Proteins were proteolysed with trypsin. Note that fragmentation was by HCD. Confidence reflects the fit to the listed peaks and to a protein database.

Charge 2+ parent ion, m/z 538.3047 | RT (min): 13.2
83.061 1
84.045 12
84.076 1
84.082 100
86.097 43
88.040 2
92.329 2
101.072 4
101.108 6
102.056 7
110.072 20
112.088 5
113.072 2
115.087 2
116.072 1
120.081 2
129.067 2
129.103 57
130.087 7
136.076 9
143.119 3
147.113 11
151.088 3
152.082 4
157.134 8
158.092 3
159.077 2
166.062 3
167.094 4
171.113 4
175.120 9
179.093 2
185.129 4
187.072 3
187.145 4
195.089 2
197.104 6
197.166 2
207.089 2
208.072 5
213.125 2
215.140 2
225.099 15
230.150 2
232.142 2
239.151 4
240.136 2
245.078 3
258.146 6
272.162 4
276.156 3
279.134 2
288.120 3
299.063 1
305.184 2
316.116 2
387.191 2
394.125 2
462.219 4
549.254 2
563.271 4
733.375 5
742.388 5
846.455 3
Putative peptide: KTLGLTGEEK
ID confidence: confident
Molecular formula: C46H82N12O17
Precursor mass error: +2.6 ppm
Explained intensity: 62%
Bond coverage: 6 of 9
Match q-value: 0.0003
Precursor neutral mass: 1074.595 Da
Order taken from the database: K1-T2, G4-L5, G7-E8
Interpreted peaks:
83.061 1 ?
84.045 12 immonium E-H2O
84.076 1 ?
84.082 100 immonium K-NH3
86.097 43 immonium L/I
88.040 2 ?
92.329 2 ?
101.072 4 ?
101.108 6 a1
102.056 7 immonium E
110.072 20 ?
112.088 5 ?
113.072 2 ?
115.087 2 ?
116.072 1 ?
120.081 2 ?
129.067 2 ?
129.103 57 y1-H2O
130.087 7 y1-NH3
136.076 9 ?
143.119 3 ?
147.113 11 y1
151.088 3 ?
152.082 4 ?
157.134 8 ?
158.092 3 ?
159.077 2 ?
166.062 3 ?
167.094 4 ?
171.113 4 ?
175.120 9 ?
179.093 2 ?
185.129 4 ?
187.072 3 ?
187.145 4 ?
195.089 2 ?
197.104 6 ?
197.166 2 ?
207.089 2 ?
208.072 5 ?
213.125 2 b2-NH3
215.140 2 ?
225.099 15 ?
230.150 2 b2
232.142 2 ?
239.151 4 ?
240.136 2 ?
245.078 3 ?
258.146 6 y2-H2O
272.162 4 int TLG
276.156 3 y2
279.134 2 ?
288.120 3 int TGE
299.063 1 ?
305.184 2 ?
316.116 2 int GEE
387.191 2 y3-H2O
394.125 2 ?
462.219 4 y4
549.254 2 ?
563.271 4 y5
733.375 5 y7
742.388 5 ?
846.455 3 y8